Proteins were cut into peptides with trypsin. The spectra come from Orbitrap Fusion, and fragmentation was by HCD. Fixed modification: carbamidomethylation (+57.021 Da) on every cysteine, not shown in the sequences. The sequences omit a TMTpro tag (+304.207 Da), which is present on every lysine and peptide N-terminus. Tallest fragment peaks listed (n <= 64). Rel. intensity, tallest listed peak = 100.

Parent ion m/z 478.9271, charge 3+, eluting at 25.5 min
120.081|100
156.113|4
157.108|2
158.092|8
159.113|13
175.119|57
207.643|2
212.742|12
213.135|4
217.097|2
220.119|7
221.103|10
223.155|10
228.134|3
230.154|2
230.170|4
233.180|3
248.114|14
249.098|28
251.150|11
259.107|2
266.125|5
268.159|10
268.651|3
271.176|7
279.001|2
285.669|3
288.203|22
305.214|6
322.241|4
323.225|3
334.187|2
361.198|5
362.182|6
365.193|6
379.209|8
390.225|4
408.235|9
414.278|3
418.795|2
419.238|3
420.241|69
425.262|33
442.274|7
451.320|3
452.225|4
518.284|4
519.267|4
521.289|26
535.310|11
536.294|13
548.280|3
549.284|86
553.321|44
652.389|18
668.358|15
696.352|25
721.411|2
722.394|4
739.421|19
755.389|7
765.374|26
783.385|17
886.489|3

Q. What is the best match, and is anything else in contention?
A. DEFSVQHIR
How sure: 99%

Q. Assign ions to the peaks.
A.
y1: 175.119
y2: 288.203
y3: 425.262
y3++: 213.135
y4: 553.321
y5: 652.389
y6: 739.421
y7: 886.489
b1: 420.241
b2: 549.284
b3: 696.352
b4: 783.385
y1-H2O: 157.108
y1-NH3: 158.092
y2-NH3: 271.176
y3-NH3: 408.235
y4-H2O: 535.310
y4-NH3: 536.294
y4-NH3++: 268.651
y6-H2O: 721.411
y6-NH3: 722.394
b4-H2O: 765.374
a2: 521.289
a3: 668.358
a4: 755.389
internal HI-CO: 223.155
internal VQ: 228.134
internal HI: 251.150
internal QH: 266.125
internal VQH: 365.193
internal QHI: 379.209
internal SVQH: 452.225
imm F: 120.081
tag ion: 305.214

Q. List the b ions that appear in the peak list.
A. b1, b2, b3 and b4.

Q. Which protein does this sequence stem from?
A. Tetratricopeptide repeat protein 19, mitochondrial (Ttc19, D4A6D7), residues 343 to 351.

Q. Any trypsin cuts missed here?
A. Zero.

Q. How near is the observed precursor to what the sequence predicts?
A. The theoretical m/z is 478.9269, which gives an error of +0.5 ppm.